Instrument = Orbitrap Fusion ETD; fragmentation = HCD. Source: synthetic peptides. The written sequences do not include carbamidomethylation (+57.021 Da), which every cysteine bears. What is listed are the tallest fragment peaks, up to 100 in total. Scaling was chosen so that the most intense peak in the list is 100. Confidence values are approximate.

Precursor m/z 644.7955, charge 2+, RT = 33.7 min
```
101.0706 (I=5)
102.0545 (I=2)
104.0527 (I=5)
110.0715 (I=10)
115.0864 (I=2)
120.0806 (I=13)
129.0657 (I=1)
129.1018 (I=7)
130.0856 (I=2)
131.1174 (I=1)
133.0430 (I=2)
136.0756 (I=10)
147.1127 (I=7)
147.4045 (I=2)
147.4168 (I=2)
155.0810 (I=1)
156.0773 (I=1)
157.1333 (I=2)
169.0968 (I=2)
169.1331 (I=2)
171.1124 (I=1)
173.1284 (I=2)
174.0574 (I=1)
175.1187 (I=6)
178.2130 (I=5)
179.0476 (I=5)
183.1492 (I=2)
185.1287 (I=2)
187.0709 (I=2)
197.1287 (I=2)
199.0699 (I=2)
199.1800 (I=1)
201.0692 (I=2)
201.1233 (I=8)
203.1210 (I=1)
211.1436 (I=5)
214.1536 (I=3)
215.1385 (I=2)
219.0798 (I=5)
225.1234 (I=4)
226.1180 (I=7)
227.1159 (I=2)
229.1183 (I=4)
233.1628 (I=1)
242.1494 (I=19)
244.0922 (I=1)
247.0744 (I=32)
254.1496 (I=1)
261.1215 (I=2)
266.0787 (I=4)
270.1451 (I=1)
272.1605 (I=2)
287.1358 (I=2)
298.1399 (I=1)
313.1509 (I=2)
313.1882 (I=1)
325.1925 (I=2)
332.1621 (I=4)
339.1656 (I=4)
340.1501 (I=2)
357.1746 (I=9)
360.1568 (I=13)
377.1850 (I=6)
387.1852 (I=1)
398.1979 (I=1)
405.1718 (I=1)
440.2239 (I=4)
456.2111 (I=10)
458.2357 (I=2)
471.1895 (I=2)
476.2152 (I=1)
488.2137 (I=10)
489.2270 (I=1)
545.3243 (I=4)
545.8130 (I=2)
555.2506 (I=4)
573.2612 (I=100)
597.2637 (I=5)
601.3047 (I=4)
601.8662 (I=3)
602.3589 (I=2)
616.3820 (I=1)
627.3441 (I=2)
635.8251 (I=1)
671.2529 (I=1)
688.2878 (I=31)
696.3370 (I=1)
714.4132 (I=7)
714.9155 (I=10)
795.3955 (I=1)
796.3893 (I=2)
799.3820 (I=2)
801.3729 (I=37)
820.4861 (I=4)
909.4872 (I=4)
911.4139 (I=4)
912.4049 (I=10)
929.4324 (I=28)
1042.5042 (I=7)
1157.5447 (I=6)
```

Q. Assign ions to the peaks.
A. 405.1718 (y3); 476.2152 (y4); 573.2612 (y5); 287.1358 (y5(2+)); 688.2878 (y6); 801.3729 (y7); 929.4324 (y8); 1042.5042 (y9); 1157.5447 (y10); 247.0744 (b2); 360.1568 (b3); 488.2137 (b4); 601.3047 (b5); 555.2506 (y5-H2O); 671.2529 (y6-NH3); 911.4139 (y8-H2O); 912.4049 (y8-NH3); 456.2111 (y8-H2O(2+)); 471.1895 (b4-NH3); 219.0798 (a2); 332.1621 (a3); 169.0968 (PA internal); 201.1233 (DI-CO internal); 214.1536 (IQ-CO internal); 229.1183 (DI internal); 242.1494 (IQ internal); 325.1925 (PAR internal); 357.1746 (DIQ internal); 440.2239 (DPAR internal); 101.0706 (immonium Q); 104.0527 (immonium M)

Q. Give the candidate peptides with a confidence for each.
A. MDIQLDPARDD [0.99]

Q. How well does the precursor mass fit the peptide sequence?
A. That is an error of -0.1 ppm, since the calculated m/z is 644.7955.